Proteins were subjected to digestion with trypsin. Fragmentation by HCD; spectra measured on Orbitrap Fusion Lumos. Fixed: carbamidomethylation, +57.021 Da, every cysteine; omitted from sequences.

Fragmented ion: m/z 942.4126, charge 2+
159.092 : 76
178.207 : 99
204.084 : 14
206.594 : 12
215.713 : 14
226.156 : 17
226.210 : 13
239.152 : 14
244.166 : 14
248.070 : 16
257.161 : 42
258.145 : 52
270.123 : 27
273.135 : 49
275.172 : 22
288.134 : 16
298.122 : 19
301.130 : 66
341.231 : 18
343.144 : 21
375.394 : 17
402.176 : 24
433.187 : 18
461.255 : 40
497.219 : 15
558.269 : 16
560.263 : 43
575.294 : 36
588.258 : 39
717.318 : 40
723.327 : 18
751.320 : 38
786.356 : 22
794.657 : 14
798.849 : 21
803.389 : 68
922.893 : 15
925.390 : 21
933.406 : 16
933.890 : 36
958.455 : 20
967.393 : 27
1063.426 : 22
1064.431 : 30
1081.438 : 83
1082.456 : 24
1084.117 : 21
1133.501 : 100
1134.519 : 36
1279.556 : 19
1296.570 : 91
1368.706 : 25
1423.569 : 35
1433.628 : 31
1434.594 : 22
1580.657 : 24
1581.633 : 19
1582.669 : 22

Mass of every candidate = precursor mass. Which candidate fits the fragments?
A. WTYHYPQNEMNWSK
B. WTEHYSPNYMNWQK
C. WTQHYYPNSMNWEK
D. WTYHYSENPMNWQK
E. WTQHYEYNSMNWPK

Which one? D, WTYHYSENPMNWQK. Looking at matched b and y ions, we get 8 for A, 6 for B, 2 for C, 15 for D and 3 for E.

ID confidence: firm, 99%
Fragment ions: Imm-W = 159.092; y2-H2O = 257.161; y2-NH3 = 258.145; b2-H2O = 270.123; int. YH-CO = 273.135; y2 = 275.172; b2 = 288.134; int. YH = 301.130; int. NPM = 343.144; int. TYH = 402.176; b3-H2O = 433.187; y3 = 461.255; y4-NH3 = 558.269; a4 = 560.263; y4 = 575.294; b4 = 588.258; y11(2+) = 717.318; a5 = 723.327; b5 = 751.320; y6-NH3 = 786.356; y12(2+) = 798.849; y6 = 803.389; p-H2O(2+) = 933.406; b7 = 967.393; b8-H2O = 1063.426; b8 = 1081.438; y9 = 1133.501; y10 = 1296.570; b11 = 1423.569; y11 = 1433.628